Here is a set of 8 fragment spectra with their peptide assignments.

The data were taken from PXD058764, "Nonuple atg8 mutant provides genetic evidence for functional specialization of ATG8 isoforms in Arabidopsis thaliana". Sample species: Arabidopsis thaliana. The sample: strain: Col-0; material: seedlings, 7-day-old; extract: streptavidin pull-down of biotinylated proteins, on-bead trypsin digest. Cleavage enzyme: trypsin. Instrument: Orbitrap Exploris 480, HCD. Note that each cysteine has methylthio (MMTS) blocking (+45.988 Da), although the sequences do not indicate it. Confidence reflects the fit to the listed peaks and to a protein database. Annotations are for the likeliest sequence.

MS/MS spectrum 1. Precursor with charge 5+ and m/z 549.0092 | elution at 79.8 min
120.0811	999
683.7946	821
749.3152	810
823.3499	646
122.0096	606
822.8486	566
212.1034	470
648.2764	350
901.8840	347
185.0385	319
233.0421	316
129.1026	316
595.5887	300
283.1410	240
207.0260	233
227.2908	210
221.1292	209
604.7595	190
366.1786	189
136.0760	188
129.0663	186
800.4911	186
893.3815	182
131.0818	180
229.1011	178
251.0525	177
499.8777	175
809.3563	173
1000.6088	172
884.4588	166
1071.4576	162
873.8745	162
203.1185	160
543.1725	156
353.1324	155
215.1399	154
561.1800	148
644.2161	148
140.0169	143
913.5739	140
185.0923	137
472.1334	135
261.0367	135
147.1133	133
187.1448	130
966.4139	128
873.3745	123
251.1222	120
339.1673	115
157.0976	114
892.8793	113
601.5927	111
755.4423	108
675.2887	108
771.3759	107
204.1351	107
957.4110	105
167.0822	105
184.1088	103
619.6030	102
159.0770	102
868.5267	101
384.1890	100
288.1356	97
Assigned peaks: 147.1133 (y1 +K); 204.1351 (y2 +G); 353.1324 (y3 +C); 809.3563 (y6 +RHY); 1071.4576 (y8 +FD); 604.7595 (y9 2+ +H); 648.2764 (y10 2+ +S); 683.7946 (y11 2+ +A); 749.3152 (y12 2+ +M); 499.8777 (y12 3+); 822.8486 (y13 2+ +F); 873.3745 (y14 2+ +T); 901.8840 (y15 2+ +G); 601.5927 (y15 3+); 561.1800 (b5); 129.1026 (y1-H2O); 892.8793 (y15-H2O 2+); 261.0367 (b2-H2O); 472.1334 (b4-H2O); 543.1725 (b5-H2O); 644.2161 (b6-H2O); 251.0525 (a2); 129.0663 (internal-GA); 131.0818 (internal-GT-CO); 159.0770 (internal-GT); 184.1088 (internal-PN-CO); 207.0260 (internal-CG); 212.1034 (internal-PN); 283.1410 (internal-PNA); 384.1890 (internal-PNAT); 120.0811 (F immonium); 136.0760 (Y immonium); 823.3499 (y13 2+ 13C); 873.8745 (y14 2+ 13C); 893.3815 (y15-H2O 2+ 13C)
Putative peptide: ECPNATCGAGTFMASHFDRHYCGK (90%)
Molecular formula: C112H165N33O34S7 | Neutral mass: 2740.010 Da

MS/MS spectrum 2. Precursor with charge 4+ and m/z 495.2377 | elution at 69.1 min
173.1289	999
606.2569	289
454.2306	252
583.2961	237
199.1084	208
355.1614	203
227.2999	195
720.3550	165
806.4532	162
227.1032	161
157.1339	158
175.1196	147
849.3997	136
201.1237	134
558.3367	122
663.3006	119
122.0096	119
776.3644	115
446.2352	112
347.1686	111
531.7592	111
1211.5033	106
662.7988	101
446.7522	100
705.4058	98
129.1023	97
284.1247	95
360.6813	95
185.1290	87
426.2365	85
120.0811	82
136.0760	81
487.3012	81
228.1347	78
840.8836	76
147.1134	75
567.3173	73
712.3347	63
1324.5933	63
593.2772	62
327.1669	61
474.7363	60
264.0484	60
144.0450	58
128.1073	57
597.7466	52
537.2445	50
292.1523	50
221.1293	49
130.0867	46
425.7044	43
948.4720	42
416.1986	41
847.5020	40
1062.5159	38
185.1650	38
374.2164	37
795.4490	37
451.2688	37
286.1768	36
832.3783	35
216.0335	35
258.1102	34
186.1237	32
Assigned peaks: 175.1196 (y1 +R); 347.1686 (y3 +GD); 446.2352 (y4 +V); 583.2961 (y5 +H); 292.1523 (y5 2+); 720.3550 (y6 +H); 360.6813 (y6 2+); 849.3997 (y7 +E); 948.4720 (y8 +V); 474.7363 (y8 2+); 1062.5159 (y9 +N); 531.7592 (y9 2+); 1211.5033 (y10 +C); 606.2569 (y10 2+); 1324.5933 (y11 +I); 662.7988 (y11 2+); 712.3347 (y12 2+ +V); 776.3644 (y14 2+ +GA); 840.8836 (y15 2+ +E); 593.2772 (y16 3+ +P); 201.1237 (b2 +SI); 832.3783 (y7-NH3); 416.1986 (y7-H2O 2+); 597.7466 (y10-NH3 2+); 173.1289 (a2); 199.1084 (internal-PE-CO); 227.1032 (internal-PE); 228.1347 (internal-GAV); 258.1102 (internal-EGA); 264.0484 (internal-CN); 284.1247 (internal-PEG); 355.1614 (internal-PEGA); 454.2306 (internal-PEGAV); 567.3173 (internal-PEGAVI); 663.3006 (y11 2+ 13C)
Putative peptide: SIPEGAVICNVEHHVGDR (99%)
Molecular formula: C82H132N26O27S2 | Species: Arabidopsis thaliana | Neutral mass: 1976.922 Da

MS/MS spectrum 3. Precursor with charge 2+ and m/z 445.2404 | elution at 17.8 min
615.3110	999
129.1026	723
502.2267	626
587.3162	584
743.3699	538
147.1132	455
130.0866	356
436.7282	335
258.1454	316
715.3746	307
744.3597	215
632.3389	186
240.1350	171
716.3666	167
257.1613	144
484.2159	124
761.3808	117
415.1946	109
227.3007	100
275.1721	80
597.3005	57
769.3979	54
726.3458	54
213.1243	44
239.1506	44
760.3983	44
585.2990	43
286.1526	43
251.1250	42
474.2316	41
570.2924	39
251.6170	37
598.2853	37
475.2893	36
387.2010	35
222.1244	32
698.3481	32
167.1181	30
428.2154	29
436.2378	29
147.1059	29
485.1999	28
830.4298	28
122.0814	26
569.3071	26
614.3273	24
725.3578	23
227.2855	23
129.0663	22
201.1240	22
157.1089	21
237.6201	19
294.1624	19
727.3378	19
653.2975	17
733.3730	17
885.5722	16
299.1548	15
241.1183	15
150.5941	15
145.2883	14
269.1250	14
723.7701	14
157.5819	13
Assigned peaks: 147.1132 (y1 +K); 275.1721 (y2 +Q); 475.2893 (y4 +SL); 733.3730 (y6 +EE); 286.1526 (b2 +RE); 415.1946 (b3 +E); 502.2267 (b4 +S); 251.6170 (b4 2+); 615.3110 (b5 +L); 743.3699 (b6 +Q); 129.1026 (y1-H2O); 130.0866 (y1-NH3); 257.1613 (y2-H2O); 258.1454 (y2-NH3); 269.1250 (b2-NH3); 484.2159 (b4-H2O); 485.1999 (b4-NH3); 597.3005 (b5-H2O); 598.2853 (b5-NH3); 299.1548 (b5-H2O 2+); 725.3578 (b6-H2O); 726.3458 (b6-NH3); 387.2010 (a3); 474.2316 (a4); 587.3162 (a5); 715.3746 (a6); 436.2378 (precursor-H2O 2+); 436.7282 (precursor-NH3 2+); 201.1240 (internal-SL)
Putative peptide: REESLQK (99%)
Molecular formula: C36H64N12O14 | Neutral mass: 888.466 Da

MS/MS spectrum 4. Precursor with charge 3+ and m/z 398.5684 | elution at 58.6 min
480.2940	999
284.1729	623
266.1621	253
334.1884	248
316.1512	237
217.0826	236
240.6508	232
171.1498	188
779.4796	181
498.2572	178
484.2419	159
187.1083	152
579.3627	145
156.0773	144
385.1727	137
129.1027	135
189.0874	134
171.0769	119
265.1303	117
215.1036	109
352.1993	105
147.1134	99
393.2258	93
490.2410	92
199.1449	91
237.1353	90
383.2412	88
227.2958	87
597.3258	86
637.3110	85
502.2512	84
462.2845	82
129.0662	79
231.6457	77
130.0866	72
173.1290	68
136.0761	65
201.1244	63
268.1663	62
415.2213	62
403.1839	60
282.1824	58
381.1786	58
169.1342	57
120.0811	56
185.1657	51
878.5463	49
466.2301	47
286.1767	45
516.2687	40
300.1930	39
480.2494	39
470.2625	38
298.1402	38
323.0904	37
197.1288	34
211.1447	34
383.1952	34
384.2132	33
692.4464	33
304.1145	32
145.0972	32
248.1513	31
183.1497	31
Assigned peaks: 147.1134 (y1 +K); 284.1729 (y2 +H); 383.2412 (y3 +V); 480.2940 (y4 +P); 240.6508 (y4 2+); 579.3627 (y5 +V); 692.4464 (y6 +L); 779.4796 (y7 +S); 878.5463 (y8 +V); 217.0826 (b2 +TD); 316.1512 (b3 +V); 415.2213 (b4 +V); 502.2512 (b5 +S); 129.1027 (y1-H2O); 130.0866 (y1-NH3); 266.1621 (y2-H2O); 462.2845 (y4-H2O); 298.1402 (b3-H2O); 484.2419 (b5-H2O); 597.3258 (b6-H2O); 189.0874 (a2); 169.1342 (internal-VP-CO); 171.1498 (internal-VV-CO); 173.1290 (internal-SL-CO); 187.1083 (internal-VS); 197.1288 (internal-VP); 199.1449 (internal-VV); 201.1244 (internal-SL); 215.1036 (internal-DV); 237.1353 (internal-VH); 268.1663 (internal-VVS-H2O); 282.1824 (internal-VSL-H2O); 286.1767 (internal-VVS); 300.1930 (internal-VSL); 334.1884 (internal-PVH)
Putative peptide: TDVVSLVPVHK (99%)
Molecular formula: C54H92N14O16 | Neutral mass: 1192.683 Da

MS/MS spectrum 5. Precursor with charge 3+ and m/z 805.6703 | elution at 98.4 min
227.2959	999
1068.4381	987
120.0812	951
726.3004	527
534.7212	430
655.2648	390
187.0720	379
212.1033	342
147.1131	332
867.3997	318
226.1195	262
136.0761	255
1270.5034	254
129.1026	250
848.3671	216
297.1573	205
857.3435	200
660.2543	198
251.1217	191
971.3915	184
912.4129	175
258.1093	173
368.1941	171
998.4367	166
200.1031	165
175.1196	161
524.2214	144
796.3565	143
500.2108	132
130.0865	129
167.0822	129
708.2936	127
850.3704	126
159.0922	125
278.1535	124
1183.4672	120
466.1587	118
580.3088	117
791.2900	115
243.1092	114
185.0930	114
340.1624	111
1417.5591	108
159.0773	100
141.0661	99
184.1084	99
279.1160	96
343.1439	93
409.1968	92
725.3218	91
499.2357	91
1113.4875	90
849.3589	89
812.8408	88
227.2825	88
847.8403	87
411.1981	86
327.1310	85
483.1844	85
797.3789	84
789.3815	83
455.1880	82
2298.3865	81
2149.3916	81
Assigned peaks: 147.1131 (y1 +K); 278.1535 (y2 +M); 409.1968 (y3 +M); 524.2214 (y4 +D); 655.2648 (y5 +M); 726.3004 (y6 +A); 857.3435 (y7 +M); 971.3915 (y8 +N); 1068.4381 (y9 +P); 534.7212 (y9 2+); 1183.4672 (y10 +D); 1270.5034 (y11 +S); 1417.5591 (y12 +F); 187.0720 (b2 +GE); 258.1093 (b3 +A); 500.2108 (b5 +QN); 725.3218 (b7 +PQ); 796.3565 (b8 +A); 867.3997 (b9 +A); 998.4367 (b10 +M); 129.1026 (y1-H2O); 130.0865 (y1-NH3); 483.1844 (b5-NH3); 708.2936 (b7-NH3); 850.3704 (b9-NH3); 159.0773 (a2); 184.1084 (internal-NP-CO); 200.1031 (internal-AQ); 212.1033 (internal-NP); 226.1195 (internal-PQ); 243.1092 (internal-QN); 251.1217 (internal-MF-CO); 279.1160 (internal-MF); 297.1573 (internal-PQA); 327.1310 (internal-DPN); 340.1624 (internal-QNP); 343.1439 (internal-PNM); 368.1941 (internal-PQAA); 411.1981 (internal-AQNP); 499.2357 (internal-PQAAM); 660.2543 (internal-PNMAMD); 120.0812 (F immonium)
Putative peptide: GEAQNPQAAMFSDPNMAMDMMK (99%)
Molecular formula: C98H155N27O34S5 | Species: Arabidopsis thaliana | Neutral mass: 2413.989 Da

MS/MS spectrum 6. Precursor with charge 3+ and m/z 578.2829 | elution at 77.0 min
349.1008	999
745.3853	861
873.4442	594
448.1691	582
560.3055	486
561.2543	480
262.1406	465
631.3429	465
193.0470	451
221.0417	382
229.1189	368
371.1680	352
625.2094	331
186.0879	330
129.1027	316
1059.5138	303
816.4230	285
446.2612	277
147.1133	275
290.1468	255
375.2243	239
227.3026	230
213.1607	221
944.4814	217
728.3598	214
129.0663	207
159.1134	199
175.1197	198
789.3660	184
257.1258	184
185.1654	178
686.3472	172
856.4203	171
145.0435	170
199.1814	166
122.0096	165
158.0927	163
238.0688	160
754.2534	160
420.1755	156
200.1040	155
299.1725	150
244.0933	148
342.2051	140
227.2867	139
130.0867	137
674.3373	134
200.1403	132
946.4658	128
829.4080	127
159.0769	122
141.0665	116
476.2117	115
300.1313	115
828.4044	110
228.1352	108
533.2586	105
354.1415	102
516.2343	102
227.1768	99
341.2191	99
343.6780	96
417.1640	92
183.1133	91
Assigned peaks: 147.1133 (y1 +K); 262.1406 (y2 +D); 375.2243 (y3 +I); 446.2612 (y4 +A); 560.3055 (y5 +N); 631.3429 (y6 +A); 745.3853 (y7 +N); 816.4230 (y8 +A); 873.4442 (y9 +G); 944.4814 (y10 +A); 1059.5138 (y11 +D); 221.0417 (b2 +CA); 349.1008 (b3 +Q); 448.1691 (b4 +V); 561.2543 (b5 +L); 674.3373 (b6 +L); 789.3660 (b7 +D); 129.1027 (y1-H2O); 130.0867 (y1-NH3); 728.3598 (y7-NH3); 856.4203 (y9-NH3); 122.0096 (a1); 193.0470 (a2); 420.1755 (a4); 533.2586 (a5); 129.0663 (internal-AG); 158.0927 (internal-AN-CO); 185.1654 (internal-VL-CO); 186.0879 (internal-AN); 199.1814 (internal-LL-CO); 200.1040 (internal-AQ); 200.1403 (internal-QV-CO); 213.1607 (internal-VL); 227.1768 (internal-LL); 228.1352 (internal-QV); 229.1189 (internal-LD); 244.0933 (internal-DAG); 257.1258 (internal-ANA); 299.1725 (internal-AQV); 300.1313 (internal-NAN); 341.2191 (internal-QVL); 342.2051 (internal-LLD); 371.1680 (internal-ANAN)
Putative peptide: CAQVLLDAGANANAIDK (99%)
Molecular formula: C71H121N21O25S2 | Neutral mass: 1731.827 Da

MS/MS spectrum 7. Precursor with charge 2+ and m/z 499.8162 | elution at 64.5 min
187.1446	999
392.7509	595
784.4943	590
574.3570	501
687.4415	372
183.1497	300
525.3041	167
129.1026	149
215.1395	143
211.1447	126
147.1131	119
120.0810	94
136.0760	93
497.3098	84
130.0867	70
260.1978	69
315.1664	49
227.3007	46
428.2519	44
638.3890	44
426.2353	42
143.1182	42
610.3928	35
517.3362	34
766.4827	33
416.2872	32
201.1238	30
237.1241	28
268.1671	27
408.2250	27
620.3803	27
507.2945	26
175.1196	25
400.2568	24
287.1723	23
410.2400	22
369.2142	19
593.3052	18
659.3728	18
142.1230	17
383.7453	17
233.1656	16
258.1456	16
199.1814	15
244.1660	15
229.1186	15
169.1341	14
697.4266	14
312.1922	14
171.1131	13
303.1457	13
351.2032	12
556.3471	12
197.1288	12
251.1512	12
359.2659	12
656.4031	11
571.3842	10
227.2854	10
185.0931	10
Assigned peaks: 147.1131 (y1 +K); 260.1978 (y2 +I); 359.2659 (y3 +V); 416.2872 (y4 +G); 517.3362 (y5 +T); 574.3570 (y6 +G); 687.4415 (y7 +L); 784.4943 (y8 +P); 392.7509 (y8 2+); 215.1395 (b2 +TL); 312.1922 (b3 +P); 129.1026 (y1-H2O); 130.0867 (y1-NH3); 556.3471 (y6-H2O); 766.4827 (y8-H2O); 383.7453 (y8-H2O 2+); 197.1288 (b2-H2O); 187.1446 (a2); 143.1182 (internal-LG-CO); 171.1131 (internal-LG); 183.1497 (internal-LP-CO); 211.1447 (internal-LP); 258.1456 (internal-TGV); 268.1671 (internal-PLG); 315.1664 (internal-GTGV); 369.2142 (internal-PLGT); 426.2353 (internal-PLGTG); 525.3041 (internal-PLGTGV)
Putative peptide: TLPLGTGVIK (99%)
Molecular formula: C46H83N11O13 | Neutral mass: 997.618 Da

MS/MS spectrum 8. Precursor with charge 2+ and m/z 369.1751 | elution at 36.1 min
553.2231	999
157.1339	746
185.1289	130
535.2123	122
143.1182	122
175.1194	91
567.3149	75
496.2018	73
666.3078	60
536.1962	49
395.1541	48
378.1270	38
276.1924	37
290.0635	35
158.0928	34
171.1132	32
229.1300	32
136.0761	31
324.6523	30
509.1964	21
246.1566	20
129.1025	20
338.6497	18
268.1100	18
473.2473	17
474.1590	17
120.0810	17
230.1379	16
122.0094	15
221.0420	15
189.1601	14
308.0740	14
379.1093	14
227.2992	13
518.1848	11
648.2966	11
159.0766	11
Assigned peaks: 175.1194 (y1 +R); 246.1566 (y2 +A); 395.1541 (y3 +C); 496.2018 (y4 +T); 553.2231 (y5 +G); 666.3078 (y6 +L); 185.1289 (b2 +AL); 158.0928 (y1-NH3); 229.1300 (y2-NH3); 378.1270 (y3-NH3); 535.2123 (y5-H2O); 536.1962 (y5-NH3); 268.1100 (y5-H2O 2+); 648.2966 (y6-H2O); 324.6523 (y6-H2O 2+); 157.1339 (a2); 143.1182 (internal-LG-CO); 159.0766 (internal-GT); 171.1132 (internal-LG); 221.0420 (internal-CA); 290.0635 (internal-GTC-H2O); 308.0740 (internal-GTC); 379.1093 (internal-GTCA)
Putative peptide: ALGTCAR (99%)
Molecular formula: C28H52N10O9S2 | Neutral mass: 736.336 Da